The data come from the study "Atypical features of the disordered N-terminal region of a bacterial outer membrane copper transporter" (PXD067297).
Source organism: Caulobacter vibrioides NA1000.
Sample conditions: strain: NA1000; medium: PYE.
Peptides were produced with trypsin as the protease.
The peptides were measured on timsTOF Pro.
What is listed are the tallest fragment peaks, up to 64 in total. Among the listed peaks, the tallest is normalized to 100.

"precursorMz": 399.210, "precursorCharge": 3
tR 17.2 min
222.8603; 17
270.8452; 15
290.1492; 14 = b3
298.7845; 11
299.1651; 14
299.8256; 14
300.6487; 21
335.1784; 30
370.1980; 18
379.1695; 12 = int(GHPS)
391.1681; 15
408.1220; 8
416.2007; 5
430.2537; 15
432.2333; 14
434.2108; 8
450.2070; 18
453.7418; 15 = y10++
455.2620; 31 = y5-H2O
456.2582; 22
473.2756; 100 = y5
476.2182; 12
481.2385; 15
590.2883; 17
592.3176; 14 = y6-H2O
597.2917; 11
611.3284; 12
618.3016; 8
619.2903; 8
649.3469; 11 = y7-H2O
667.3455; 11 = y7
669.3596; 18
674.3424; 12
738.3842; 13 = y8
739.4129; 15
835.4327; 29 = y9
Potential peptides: {"AAFAPAGHPSAAK": "very likely"}
Theoretical neutral mass: 1194.6146 Da
Intensity explained: 40%
Bonds covered: 5 of 12
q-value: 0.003
Taxon: Caulobacter vibrioides
Precursor neutral mass: 1194.608 Da
Peptide ends: one end was not made by the enzyme
Residues whose order the peaks leave open: A1-F3, G7-H8, P9-K13